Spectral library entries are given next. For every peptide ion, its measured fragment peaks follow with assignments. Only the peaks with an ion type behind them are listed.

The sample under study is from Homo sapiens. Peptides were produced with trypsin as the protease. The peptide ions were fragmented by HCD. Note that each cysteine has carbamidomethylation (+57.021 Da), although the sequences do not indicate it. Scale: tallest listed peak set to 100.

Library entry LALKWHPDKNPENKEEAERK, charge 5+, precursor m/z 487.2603
(129.102, 100)(y1-18) (561.947, 96)(y14(3+))
(157.133, 77)(a2) (615.308, 70)(y10(2+))
(410.541, 57)(y10(3+)) (669.993, 53)(y16(3+) iso1)
(502.260, 48)(y8(2+)) (842.417, 45)(y14(2+))
(712.692, 43)(y17(3+) iso1) (185.128, 42)(b2)
(761.372, 34)(y6) (669.660, 34)(y16(3+))
(632.334, 29)(y5) (503.295, 29)(y4)
(712.354, 26)(y17(3+)) (484.056, 25)(prec-17(5+) iso1)
(483.855, 24)(prec-17(5+)) (464.642, 23)(y19(5+))
(464.842, 19)(y19(5+) iso1) (749.448, 18)(b6)
(372.186, 17)(y6-18(2+)) (147.112, 15)(y1)
(607.632, 15)(y15(3+)) (672.327, 15)(y11(2+))
(455.226, 15)(internal PDKN) (252.149, 14)(y4(2+))
(606.302, 13)(y10-18(2+))
Confidence: 99%